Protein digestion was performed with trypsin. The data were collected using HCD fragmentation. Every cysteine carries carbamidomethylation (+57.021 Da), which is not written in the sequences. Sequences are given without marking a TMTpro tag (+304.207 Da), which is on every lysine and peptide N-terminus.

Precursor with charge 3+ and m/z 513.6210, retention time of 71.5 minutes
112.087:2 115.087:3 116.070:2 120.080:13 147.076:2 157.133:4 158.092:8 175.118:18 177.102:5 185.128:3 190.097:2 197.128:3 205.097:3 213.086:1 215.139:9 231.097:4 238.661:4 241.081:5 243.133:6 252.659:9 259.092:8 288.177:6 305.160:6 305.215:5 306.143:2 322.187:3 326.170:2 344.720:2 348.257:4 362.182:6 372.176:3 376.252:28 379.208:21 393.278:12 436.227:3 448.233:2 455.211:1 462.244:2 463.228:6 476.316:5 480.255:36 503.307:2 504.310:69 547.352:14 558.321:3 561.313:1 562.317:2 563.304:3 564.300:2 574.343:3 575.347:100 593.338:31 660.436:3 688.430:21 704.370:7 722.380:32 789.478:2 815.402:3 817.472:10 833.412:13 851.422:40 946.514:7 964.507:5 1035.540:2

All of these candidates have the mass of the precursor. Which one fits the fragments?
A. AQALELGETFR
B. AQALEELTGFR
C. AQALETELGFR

Candidate B. b and y ions that find a matching peak: 11 for A, 15 for B and 12 for C.

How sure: 99%
Peak labels:
m/z 112.09: immonium R-NH3
m/z 120.08: immonium F
m/z 157.13: internal-AL-CO
m/z 158.09: y1-NH3
m/z 175.12: y1
m/z 177.10: internal-GF-CO
m/z 185.13: internal-AL
m/z 197.13: internal-LT-H2O
m/z 205.10: internal-GF
m/z 215.14: internal-LT
m/z 231.10: internal-EE-CO
m/z 241.08: internal-EE-H2O
m/z 243.13: internal-LE
m/z 259.09: internal-EE
m/z 305.16: y2-NH3
m/z 305.22: cleaved tag
m/z 306.14: internal-TGF
m/z 322.19: y2
m/z 348.26: a1
m/z 362.18: y3-NH3
m/z 372.18: internal-LEE
m/z 376.25: b1
m/z 379.21: y3
m/z 462.24: y4-H2O
m/z 463.23: y4-NH3
m/z 476.32: a2
m/z 480.26: y4
m/z 504.31: b2
m/z 547.35: a3
m/z 558.32: b3-NH3
m/z 575.35: b3
m/z 593.34: y5
m/z 660.44: a4
m/z 688.43: b4
m/z 704.37: y6-H2O
m/z 722.38: y6
m/z 789.48: a5
m/z 817.47: b5
m/z 833.41: y7-H2O
m/z 851.42: y7
m/z 946.51: b6
m/z 964.51: y8
m/z 1035.54: y9